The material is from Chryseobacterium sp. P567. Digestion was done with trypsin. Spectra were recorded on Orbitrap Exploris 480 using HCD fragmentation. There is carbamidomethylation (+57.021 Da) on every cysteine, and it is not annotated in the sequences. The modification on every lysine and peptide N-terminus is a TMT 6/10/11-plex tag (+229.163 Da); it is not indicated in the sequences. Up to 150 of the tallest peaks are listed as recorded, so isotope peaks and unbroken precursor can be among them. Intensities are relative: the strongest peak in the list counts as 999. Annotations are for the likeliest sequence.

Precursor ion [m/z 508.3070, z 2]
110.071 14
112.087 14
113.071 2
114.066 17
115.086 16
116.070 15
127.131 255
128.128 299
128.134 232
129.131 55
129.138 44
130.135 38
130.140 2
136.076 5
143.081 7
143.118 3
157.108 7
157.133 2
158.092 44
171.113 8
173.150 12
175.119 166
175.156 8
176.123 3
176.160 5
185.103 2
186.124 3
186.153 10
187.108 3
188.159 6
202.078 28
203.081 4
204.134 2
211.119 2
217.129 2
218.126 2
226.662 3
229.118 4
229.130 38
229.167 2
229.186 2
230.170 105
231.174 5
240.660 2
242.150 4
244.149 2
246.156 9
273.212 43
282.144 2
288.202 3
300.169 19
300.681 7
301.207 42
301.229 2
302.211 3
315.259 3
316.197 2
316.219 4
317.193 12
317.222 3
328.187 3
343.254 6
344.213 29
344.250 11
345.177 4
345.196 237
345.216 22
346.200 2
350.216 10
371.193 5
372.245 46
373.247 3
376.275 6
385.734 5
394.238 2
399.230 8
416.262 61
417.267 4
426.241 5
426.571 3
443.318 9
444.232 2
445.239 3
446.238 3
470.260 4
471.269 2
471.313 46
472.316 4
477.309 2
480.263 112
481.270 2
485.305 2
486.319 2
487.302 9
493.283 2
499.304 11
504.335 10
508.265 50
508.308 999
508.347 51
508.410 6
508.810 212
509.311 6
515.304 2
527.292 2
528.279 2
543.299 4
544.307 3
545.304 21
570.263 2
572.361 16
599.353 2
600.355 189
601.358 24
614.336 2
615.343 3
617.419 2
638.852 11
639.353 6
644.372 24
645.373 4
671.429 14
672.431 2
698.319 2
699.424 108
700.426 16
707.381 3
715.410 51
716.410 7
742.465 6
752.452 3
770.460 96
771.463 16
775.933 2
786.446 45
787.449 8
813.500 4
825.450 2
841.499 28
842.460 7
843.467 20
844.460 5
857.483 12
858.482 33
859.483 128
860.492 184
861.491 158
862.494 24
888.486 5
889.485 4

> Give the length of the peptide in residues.
Peptide length = 8 residues.

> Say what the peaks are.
{"175.119": "y1", "246.156": "y2", "317.193": "y3", "416.262": "y4", "545.304": "y5", "644.372": "y6", "715.410": "y7", "301.207": "b1", "372.245": "b2", "471.313": "b3", "600.355": "b4", "699.424": "b5", "770.460": "b6", "841.499": "b7", "157.108": "y1-H2O", "158.092": "y1-NH3", "229.130": "y2-NH3", "300.169": "y3-NH3", "399.230": "y4-NH3", "527.292": "y5-H2O", "528.279": "y5-NH3", "752.452": "b6-H2O", "273.212": "a1", "344.250": "a2", "443.318": "a3", "572.361": "a4", "671.429": "a5", "742.465": "a6", "813.500": "a7", "499.304": "p-H2O 2+", "508.308": "p 2+", "115.086": "internal-AA-CO", "143.081": "internal-AA", "143.118": "internal-AV-CO", "171.113": "internal-AV", "229.118": "internal-VE", "242.150": "internal-VAA", "328.187": "internal-VEV", "371.193": "internal-EVAA", "112.087": "imm(R-NH3)", "230.170": "cleaved tag", "127.131": "tag reporter", "128.128": "tag reporter", "128.134": "tag reporter", "129.131": "tag reporter", "129.138": "tag reporter", "130.135": "tag reporter", "130.140": "tag reporter", "176.123": "y1 isotope", "231.174": "cleaved tag isotope", "302.211": "b1 isotope", "373.247": "b2 isotope", "417.267": "y4 isotope", "472.316": "b3 isotope", "508.810": "p 2+ isotope", "509.311": "p 2+ 2nd isotope", "601.358": "b4 isotope", "645.373": "y6 isotope", "672.431": "a5 isotope", "700.426": "b5 isotope", "716.410": "y7 isotope", "771.463": "b6 isotope"}

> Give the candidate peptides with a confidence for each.
AAVEVAAR
Reliability: confident, 99%

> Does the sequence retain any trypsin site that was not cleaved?
It has none.

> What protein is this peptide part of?
Catalase-peroxidase (katG, A0A411DK29, Chryseobacterium indologenes), residues 568 to 575.

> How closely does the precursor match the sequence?
Error -3.0 ppm vs. calculated m/z 508.3085.